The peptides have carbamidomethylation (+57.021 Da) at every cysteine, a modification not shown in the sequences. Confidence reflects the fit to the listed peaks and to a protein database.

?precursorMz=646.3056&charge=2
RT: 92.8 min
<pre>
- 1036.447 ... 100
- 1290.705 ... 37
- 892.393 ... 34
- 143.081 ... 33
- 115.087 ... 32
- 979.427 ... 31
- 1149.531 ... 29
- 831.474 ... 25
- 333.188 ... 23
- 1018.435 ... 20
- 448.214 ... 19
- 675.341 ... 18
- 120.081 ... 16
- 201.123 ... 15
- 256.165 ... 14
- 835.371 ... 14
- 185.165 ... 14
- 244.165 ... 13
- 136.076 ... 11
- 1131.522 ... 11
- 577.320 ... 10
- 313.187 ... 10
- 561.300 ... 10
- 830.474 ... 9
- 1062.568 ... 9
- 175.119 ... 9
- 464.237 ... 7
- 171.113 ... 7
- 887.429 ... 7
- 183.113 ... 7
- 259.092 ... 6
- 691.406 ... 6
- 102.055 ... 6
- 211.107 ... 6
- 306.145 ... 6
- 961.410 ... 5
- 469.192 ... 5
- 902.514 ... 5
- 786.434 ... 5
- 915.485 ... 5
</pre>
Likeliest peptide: (carb)-VIGSGCNLDSAR
Probability correct: 0.80
Alternatives: none
Identified fragments: 115.09 a(1) | 143.08 b(1) | 171.11 IG internal | 175.12 y(1) | 256.17 b(2) | 313.19 b(3) | 333.19 y(3) | 448.21 y(4) | 561.30 y(5) | 675.34 y(6) | 835.37 y(7) | 892.39 y(8) | 961.41 y(9)-H2O | 979.43 y(9) | 1018.44 y(10)-H2O | 1036.45 y(10) | 1131.52 y(11)-H2O | 1149.53 y(11)

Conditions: Material from Rattus norvegicus was analysed. Digestion protease: trypsin. Mass spectrometer: Q Exactive.